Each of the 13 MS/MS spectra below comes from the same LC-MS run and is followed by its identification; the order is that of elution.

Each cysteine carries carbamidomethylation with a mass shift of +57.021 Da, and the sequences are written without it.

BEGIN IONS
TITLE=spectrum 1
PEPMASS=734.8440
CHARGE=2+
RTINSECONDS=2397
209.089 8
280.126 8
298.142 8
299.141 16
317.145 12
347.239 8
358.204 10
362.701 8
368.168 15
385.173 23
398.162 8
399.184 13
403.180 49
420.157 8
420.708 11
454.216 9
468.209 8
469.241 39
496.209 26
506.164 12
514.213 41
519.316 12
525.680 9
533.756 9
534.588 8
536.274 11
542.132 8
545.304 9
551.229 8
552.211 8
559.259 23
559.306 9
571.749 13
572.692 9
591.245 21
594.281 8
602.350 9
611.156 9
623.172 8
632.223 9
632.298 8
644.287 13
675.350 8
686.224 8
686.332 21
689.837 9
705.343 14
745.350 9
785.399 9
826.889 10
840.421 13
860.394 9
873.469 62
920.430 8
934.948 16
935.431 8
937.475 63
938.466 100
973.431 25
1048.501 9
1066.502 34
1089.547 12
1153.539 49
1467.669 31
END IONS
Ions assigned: 298.142 is b3-18, 385.173 is b4-18, 403.180 is b4, 420.708 is y8^2, 469.241 is y9^2, 514.213 is b5-18, 519.316 is y5, 533.756 is y10^2, 591.245 is int. PSSM(+15.99)TA, 602.350 is y6-64, 840.421 is y8, 873.469 is y9-64, 920.430 is y9-17, 937.475 is y9, 1048.501 is y10-18, 1066.502 is y10, 1089.547 is y11-64, 1153.539 is y11
Top hit: ESVSEPSSM(+15.99)TALSK [90%]
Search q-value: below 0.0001

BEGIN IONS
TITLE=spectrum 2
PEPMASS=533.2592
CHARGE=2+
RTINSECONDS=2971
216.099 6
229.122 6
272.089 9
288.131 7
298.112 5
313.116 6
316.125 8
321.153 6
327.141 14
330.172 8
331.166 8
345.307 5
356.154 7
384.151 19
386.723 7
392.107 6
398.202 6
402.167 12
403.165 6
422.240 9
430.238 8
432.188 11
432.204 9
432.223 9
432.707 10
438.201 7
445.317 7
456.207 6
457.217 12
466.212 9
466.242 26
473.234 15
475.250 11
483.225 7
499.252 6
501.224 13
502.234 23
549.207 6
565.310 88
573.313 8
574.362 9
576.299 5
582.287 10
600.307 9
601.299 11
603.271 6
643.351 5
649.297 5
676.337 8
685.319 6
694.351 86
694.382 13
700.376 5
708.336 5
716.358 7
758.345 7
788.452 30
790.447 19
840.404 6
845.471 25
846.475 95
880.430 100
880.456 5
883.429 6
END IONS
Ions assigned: 321.153 is y2-17, 432.204 is y6-17^2, 466.242 is y3, 565.310 is y4, 676.337 is y5-18, 694.351 is y5, 880.430 is y6
Top hit: GQWEVQYR [99%]
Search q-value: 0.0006

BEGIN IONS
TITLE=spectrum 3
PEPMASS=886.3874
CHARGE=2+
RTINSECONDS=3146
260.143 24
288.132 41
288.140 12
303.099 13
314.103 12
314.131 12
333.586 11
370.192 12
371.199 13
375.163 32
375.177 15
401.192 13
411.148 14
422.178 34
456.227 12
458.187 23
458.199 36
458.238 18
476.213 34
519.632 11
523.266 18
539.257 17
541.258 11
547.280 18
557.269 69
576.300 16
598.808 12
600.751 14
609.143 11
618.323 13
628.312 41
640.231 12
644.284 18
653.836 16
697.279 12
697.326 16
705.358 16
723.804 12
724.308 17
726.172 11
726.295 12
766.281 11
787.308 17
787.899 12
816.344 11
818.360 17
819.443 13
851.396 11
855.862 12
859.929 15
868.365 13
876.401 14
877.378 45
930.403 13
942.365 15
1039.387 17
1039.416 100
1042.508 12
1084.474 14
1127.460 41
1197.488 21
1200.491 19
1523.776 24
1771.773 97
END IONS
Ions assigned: 260.143 is a2, 288.132 is b2, 375.163 is b3, 458.199 is b4-18, 476.213 is b4, 557.269 is b5-18, 628.312 is b6-18, 726.295 is y6, 877.378 is p-18^2, 942.365 is y8, 1039.416 is y9, 1197.488 is y11
Top hit: TWSTVASPESSCNSMK [90%]
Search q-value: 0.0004

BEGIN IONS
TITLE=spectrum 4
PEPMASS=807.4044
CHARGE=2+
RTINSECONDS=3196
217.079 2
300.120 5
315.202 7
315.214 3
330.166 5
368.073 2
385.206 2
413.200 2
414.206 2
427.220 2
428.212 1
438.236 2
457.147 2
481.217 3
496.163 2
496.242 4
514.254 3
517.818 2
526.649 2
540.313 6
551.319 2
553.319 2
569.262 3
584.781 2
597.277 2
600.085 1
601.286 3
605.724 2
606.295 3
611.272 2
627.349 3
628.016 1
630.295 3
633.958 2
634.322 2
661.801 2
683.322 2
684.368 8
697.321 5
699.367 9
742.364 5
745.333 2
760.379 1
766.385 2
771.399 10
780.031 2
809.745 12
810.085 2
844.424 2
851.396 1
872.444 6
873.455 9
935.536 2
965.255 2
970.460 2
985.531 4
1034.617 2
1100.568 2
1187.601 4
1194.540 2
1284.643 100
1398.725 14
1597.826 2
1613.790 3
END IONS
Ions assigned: 217.079 is b2, 300.120 is int. PSD, 315.202 is y3, 330.166 is b3, 413.200 is int. IPSD, 427.220 is b4, 428.212 is y9-17^2, 496.242 is b5-18, 514.254 is b5, 540.313 is y5, 601.286 is int. PSDITS, 611.272 is b6-18, 627.349 is y6, 634.322 is y13-17^2, 684.368 is y7, 699.367 is y14^2, 742.364 is b7, 771.399 is y8, 872.444 is y9, 985.531 is y10, 1100.568 is y11, 1187.601 is y12, 1284.643 is y13
Top hit: SEIPSDITSGSPQPAK [99%]
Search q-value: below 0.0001

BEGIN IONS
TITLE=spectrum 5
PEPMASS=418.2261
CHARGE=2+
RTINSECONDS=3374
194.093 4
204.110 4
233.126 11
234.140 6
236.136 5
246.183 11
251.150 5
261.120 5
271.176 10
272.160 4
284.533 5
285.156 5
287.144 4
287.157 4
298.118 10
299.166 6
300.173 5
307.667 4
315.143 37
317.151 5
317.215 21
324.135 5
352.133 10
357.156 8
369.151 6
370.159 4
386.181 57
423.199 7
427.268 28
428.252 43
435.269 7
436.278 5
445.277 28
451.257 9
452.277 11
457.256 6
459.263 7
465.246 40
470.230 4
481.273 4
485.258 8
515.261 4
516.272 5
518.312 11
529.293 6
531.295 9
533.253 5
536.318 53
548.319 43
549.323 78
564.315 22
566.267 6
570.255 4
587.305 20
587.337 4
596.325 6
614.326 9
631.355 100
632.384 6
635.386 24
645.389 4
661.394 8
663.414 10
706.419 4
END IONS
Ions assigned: 246.183 is y2, 307.667 is y5-17^2, 317.215 is y3, 386.181 is int. WQA, 427.268 is y4-18, 428.252 is y4-17, 445.277 is y4, 533.253 is int. FWQA, 614.326 is y5-17, 631.355 is y5
Top hit: GFWQAVK [99%]
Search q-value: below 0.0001

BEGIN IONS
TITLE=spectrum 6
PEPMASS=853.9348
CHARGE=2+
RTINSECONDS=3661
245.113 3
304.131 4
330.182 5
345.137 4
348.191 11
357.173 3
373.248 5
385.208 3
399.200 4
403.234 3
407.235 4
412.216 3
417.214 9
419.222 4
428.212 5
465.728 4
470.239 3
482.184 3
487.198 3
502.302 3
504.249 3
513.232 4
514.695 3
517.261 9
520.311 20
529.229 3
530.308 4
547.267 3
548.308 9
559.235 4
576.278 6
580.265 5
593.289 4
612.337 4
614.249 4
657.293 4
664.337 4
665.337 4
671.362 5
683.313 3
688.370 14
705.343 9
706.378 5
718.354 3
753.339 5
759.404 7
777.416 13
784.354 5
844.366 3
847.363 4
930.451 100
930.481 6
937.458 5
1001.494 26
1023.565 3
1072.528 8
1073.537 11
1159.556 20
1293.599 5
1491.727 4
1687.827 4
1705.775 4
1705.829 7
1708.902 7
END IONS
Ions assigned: 330.182 is b3-18, 348.191 is b3, 417.214 is b4-18, 465.728 is y9^2, 520.311 is a5, 547.267 is y5, 548.308 is b5, 688.370 is b7-18, 705.343 is y7, 706.378 is b7, 759.404 is b8-18, 777.416 is b8, 930.451 is y9, 1001.494 is y10, 1072.528 is y11, 1073.537 is y11+i, 1159.556 is y12
Top hit: IFSSLSAAPQGTDDAVK [90%]
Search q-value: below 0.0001

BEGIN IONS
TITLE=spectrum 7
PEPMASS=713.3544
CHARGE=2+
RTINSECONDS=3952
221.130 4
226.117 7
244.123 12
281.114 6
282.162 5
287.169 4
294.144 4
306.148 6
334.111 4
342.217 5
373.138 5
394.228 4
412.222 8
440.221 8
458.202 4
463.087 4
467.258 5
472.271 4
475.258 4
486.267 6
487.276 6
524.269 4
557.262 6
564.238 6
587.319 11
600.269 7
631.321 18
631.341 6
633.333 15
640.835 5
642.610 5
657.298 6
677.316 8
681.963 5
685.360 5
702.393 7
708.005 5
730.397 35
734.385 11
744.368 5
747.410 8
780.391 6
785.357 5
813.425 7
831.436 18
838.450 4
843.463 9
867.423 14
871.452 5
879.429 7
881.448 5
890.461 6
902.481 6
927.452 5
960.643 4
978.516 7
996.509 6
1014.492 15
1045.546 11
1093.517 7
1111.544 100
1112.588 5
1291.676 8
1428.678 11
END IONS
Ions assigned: 226.117 is b3-18, 281.114 is y2, 342.217 is int. NKV, 412.222 is b5, 631.321 is int. PFSGNK, 780.391 is y7, 867.423 is y8, 1014.492 is y9, 1111.544 is y10
Top hit: GSVAPFSGNKVTFD [90%]
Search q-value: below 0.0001

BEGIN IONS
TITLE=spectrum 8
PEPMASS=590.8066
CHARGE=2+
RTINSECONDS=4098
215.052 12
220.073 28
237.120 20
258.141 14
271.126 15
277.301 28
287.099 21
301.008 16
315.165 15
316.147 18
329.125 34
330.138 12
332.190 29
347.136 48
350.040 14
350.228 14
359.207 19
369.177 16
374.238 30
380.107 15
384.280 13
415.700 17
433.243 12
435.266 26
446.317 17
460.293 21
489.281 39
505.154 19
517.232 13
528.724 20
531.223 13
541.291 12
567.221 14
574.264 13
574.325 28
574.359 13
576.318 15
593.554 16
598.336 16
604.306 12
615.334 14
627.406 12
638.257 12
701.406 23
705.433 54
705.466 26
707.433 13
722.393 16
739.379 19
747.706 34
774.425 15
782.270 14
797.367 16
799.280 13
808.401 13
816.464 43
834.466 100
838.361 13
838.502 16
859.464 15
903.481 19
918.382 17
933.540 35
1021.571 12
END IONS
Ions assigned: 220.073 is a2, 315.165 is y3-17, 316.147 is int. SVE, 329.125 is b3-18, 332.190 is y3, 347.136 is b3, 834.466 is y7, 933.540 is y8
Top hit: CSVELFLNAK [90%]
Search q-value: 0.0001

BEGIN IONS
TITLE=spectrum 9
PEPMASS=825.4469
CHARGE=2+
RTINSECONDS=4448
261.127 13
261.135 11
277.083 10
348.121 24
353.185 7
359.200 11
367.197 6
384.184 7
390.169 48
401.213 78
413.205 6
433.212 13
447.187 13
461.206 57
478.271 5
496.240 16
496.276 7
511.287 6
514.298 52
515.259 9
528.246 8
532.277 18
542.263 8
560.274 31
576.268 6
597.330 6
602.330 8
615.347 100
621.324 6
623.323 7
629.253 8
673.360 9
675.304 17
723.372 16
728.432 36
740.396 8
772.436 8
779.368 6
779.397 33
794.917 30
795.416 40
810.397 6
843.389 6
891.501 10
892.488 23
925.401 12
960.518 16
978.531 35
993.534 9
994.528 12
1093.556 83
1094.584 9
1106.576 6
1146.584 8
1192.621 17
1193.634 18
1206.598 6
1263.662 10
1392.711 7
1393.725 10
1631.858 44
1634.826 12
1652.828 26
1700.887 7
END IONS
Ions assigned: 353.185 is b3-17, 367.197 is y3, 496.240 is y4, 597.330 is y11^2, 740.396 is b7-18, 779.397 is y7, 892.488 is y8, 993.534 is y9, 1193.634 is y11, 1263.662 is y12-17
Top hit: QQLSSITLPSVEYGK [90%]
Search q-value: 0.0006

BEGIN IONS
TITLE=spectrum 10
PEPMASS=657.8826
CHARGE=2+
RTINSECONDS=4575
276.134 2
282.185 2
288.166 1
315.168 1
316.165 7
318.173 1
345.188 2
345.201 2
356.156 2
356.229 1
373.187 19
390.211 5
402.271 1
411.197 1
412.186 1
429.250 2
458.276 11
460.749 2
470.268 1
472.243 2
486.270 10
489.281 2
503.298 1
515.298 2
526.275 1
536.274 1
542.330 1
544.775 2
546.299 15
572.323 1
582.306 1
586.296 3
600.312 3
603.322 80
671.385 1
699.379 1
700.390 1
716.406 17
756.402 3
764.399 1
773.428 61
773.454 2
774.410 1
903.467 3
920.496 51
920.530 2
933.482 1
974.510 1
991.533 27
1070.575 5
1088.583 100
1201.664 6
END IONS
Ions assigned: 276.134 is int. AFG, 315.168 is int. VTN, 316.165 is int. PAF, 373.187 is y3-17, 390.211 is y3, 429.250 is int. LPAF, 460.749 is y9^2, 486.270 is int. PAFGI, 489.281 is y4, 542.330 is b5, 546.299 is y5, 586.296 is y6-17, 603.322 is y6, 699.379 is y7-17, 716.406 is y7, 756.402 is y8-17, 773.428 is y8, 903.467 is y9-17, 920.496 is y9, 974.510 is y10-17, 991.533 is y10, 1070.575 is y11-18, 1088.583 is y11, 1201.664 is y12
Top hit: ILPAFGIGGVTNR [99%]
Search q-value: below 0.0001

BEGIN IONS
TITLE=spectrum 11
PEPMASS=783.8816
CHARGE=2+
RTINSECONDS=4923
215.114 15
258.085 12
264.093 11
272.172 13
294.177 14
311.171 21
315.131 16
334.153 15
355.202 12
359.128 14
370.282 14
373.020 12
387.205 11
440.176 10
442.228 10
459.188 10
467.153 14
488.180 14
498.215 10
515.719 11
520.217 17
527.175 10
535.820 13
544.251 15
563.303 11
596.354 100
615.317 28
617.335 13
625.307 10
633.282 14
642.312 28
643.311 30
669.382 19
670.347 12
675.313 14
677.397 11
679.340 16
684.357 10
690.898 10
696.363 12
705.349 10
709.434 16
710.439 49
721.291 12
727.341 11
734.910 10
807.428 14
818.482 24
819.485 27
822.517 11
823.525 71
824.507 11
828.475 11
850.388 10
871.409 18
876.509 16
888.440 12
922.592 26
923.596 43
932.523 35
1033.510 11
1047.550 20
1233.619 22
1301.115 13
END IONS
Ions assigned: 294.177 is y2, 334.153 is b2, 520.217 is b4, 818.482 is y7, 932.523 is y9, 1047.550 is y10, 1233.619 is y12
Top hit: FWGEDGGPVSIQFK [90%]
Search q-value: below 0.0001

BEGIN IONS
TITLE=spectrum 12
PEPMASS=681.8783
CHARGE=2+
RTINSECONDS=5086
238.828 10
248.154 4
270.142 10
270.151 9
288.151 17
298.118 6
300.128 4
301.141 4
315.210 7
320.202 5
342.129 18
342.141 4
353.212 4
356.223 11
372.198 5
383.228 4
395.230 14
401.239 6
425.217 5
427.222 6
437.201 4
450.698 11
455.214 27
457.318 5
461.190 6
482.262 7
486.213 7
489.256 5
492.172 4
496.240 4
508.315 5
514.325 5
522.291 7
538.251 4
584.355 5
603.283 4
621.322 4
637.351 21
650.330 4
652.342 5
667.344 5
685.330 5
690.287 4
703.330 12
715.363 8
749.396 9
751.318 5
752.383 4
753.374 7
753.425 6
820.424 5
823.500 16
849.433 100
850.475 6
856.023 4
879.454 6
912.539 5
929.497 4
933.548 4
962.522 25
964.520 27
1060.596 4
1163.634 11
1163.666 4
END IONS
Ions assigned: 270.142 is b3-18, 288.151 is b3, 342.129 is int. PDE, 383.228 is b4-18, 395.230 is y3, 401.239 is b4, 425.217 is y7^2, 455.214 is int. LPDE, 508.315 is y4, 514.325 is b5, 637.351 is y5, 703.330 is int. PDEIFT, 752.383 is y6, 849.433 is y7, 962.522 is y8
Top hit: LSSILPDEIFTK [99%]
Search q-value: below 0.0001

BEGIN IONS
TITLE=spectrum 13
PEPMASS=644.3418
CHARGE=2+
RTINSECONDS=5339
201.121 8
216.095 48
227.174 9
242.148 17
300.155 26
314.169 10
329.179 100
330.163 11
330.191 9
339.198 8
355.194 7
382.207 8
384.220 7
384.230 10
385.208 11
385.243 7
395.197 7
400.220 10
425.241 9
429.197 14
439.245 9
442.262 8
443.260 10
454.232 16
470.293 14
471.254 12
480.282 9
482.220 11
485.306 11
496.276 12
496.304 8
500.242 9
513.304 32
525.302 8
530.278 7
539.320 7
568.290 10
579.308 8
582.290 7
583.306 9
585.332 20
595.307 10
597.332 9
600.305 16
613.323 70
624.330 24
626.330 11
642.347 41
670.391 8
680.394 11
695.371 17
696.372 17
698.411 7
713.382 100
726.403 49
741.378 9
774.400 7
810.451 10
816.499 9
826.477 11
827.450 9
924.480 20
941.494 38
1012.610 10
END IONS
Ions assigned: 216.095 is b2, 227.174 is int. LL, 242.148 is int. QL, 300.155 is int. ALD, 314.169 is int. LAE, 329.179 is b3, 330.163 is y3-17, 385.208 is int. LAEA, 425.241 is b4-17, 429.197 is int. EALD, 442.262 is b4, 485.306 is a5, 496.276 is b5-17, 513.304 is b5, 624.330 is b6-18, 642.347 is b6, 695.371 is b7-18, 713.382 is b7, 826.477 is b8, 924.480 is b9-17, 941.494 is b9
Top hit: SQLLAEALDLQS [99%]
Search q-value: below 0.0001

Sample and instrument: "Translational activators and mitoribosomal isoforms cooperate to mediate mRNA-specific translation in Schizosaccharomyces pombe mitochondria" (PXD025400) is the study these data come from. The sample was taken from Schizosaccharomyces pombe 927. Sample conditions: material: mitochondria; extract: anti-cMyc immunoprecipitate. The enzyme used for digestion was trypsin. The mass spectrometer was timsTOF Pro.